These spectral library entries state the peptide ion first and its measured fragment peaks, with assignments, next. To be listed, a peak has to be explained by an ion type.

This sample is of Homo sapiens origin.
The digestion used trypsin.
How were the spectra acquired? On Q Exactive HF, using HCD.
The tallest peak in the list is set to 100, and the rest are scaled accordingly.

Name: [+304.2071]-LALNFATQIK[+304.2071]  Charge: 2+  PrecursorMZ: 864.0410
120.081: 6 = Imm-F
305.215: 50 = intact tag
390.304: 30 = a1
418.299: 86 = b1
451.320: 100 = y1
489.336: 47 = b2
564.405: 31 = y2
574.429: 4 = a3
602.421: 28 = b3
675.438: 8 = y3-NH3
692.464: 17 = y3
716.464: 35 = b4
793.513: 26 = y4
855.033: 5 = precursor-H2O++
855.528: 16 = precursor-NH3++
934.571: 23 = b6
1011.620: 11 = y6
1035.621: 16 = b7
1125.662: 13 = y7
1145.668: 7 = b8-H2O
1163.676: 20 = b8
1238.746: 6 = y8
1276.758: 14 = b9
1309.781: 12 = y9
Assignment confidence: 99%

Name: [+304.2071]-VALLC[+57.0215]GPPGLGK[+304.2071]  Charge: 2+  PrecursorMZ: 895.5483
155.082: 3 = int. GP
305.215: 32 = intact tag
315.113: 4 = int. C[+57.0215]GP
365.218: 4 = int. PPGL
376.288: 34 = a1
404.283: 100 = b1
422.240: 5 = int. PPGLG
436.780: 12 = y6++
447.326: 3 = a2
451.320: 36 = y1
475.320: 98 = b2
508.342: 68 = y2
560.411: 13 = a3
588.405: 95 = b3
621.426: 13 = y3
673.496: 8 = a4
678.448: 14 = y4
701.489: 63 = b4
775.504: 44 = y5
833.526: 12 = a5
861.521: 35 = b5
872.554: 90 = y6
918.542: 41 = b6
929.575: 64 = y7
1015.597: 3 = b7
1072.588: 4 = y8-NH3
1089.607: 41 = y8
1169.669: 7 = b9
1202.691: 25 = y9
1254.760: 3 = a10
1282.753: 10 = b10
1315.773: 10 = y10
1339.766: 5 = b11
1386.809: 15 = y11
Assignment confidence: 99%